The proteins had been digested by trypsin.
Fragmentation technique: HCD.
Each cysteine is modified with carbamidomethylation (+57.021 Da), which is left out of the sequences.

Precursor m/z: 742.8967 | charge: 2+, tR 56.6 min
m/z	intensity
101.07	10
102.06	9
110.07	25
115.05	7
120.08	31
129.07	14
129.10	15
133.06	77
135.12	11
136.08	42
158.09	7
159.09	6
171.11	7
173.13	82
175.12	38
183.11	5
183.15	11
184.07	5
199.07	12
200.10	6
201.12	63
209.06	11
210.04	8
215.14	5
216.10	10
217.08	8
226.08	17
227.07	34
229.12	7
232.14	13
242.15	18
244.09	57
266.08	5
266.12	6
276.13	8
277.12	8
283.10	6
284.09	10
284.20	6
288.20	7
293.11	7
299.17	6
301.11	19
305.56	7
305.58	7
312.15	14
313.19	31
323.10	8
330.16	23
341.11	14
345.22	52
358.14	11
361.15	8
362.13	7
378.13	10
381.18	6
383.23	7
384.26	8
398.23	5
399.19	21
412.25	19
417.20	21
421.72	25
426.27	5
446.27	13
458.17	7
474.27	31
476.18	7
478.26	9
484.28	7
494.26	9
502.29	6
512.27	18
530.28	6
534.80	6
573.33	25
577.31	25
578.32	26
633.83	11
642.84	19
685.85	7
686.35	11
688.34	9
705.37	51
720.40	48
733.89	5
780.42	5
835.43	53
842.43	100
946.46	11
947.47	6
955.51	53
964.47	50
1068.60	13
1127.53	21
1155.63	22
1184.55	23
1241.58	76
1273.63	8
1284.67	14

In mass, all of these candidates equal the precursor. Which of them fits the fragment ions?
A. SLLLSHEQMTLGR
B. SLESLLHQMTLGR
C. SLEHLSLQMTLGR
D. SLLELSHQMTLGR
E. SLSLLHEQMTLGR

Answer: B
b and y ions that find a matching peak: 10 for A, 21 for B, 13 for C, 12 for D and 10 for E.

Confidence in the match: confident
Peak labels:
immonium Q 101.07
immonium E 102.06
immonium H 110.07
y1-NH3 158.09
int(LG) 171.11
a2 173.13
y1 175.12
b2-H2O 183.11
int(ES-H2O) 199.07
b2 201.12
int(TL) 215.14
int(ES) 217.08
y2 232.14
int(HQ) 266.12
b3-H2O 312.15
b3 330.16
y3 345.22
int(QMT) 361.15
b4-H2O 399.19
b4 417.20
y7++ 421.72
y4 446.27
y8++ 478.26
a5 502.29
b5-H2O 512.27
b5 530.28
y9++ 534.80
y5 577.31
y10++ 578.32
y11-H2O++ 633.83
y11++ 642.84
y6-NH3 688.34
y6 705.37
p-H2O++ 733.89
b7 780.42
y7 842.43
y8 955.51
y9 1068.60
y10 1155.63
y11 1284.67
Likely co-fragmented peptide: DQGGYEDFVEGLR [z=2] - b2 244.09, y2 288.20, b3 301.11, b4 358.14, y4 474.27, y5 573.33, y6 720.40, y7 835.43, y8 964.47, y9 1127.53, y10 1184.55, y11 1241.58